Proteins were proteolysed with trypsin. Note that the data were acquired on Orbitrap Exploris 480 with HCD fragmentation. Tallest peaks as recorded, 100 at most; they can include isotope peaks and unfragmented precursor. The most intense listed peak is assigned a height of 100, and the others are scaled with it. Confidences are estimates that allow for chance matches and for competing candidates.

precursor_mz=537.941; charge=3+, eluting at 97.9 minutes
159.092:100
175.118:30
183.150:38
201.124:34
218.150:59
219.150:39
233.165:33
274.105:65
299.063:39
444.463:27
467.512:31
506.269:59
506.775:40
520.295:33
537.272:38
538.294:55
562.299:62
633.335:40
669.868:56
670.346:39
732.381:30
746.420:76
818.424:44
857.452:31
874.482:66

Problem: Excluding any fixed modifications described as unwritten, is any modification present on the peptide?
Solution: No, there is none to report.

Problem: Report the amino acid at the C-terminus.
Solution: K, lysine.

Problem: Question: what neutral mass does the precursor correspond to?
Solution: 1610.801 Da, where the mass equals 3 times (m/z − 1.00728).

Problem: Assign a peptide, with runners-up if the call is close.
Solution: SGEVDLHQLASAWAK
Assignment confidence: 99%

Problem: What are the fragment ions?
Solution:
- 218.150: y2 +AK
- 562.299: y5 +SAW
- 633.335: y6 +A
- 746.420: y7 +L
- 874.482: y8 +Q
- 506.269: y9++ +H
- 669.868: y12++ +VDL
- 274.105: b3 +SGE
- 201.124: y2-NH3
- 857.452: y8-NH3
- 159.092: Imm-W
- 506.775: y9++ 13C

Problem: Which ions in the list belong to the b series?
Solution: b3.

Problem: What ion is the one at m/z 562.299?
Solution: The peak at m/z 562.299 is the ion y5, which here means the last 5 residues (SAWAK), charge 1+.

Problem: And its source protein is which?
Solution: FERRY endosomal RAB5 effector complex subunit 3 (Ferry3, Q91YN0), residues 90 to 104.

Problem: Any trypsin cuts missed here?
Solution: Zero missed sites.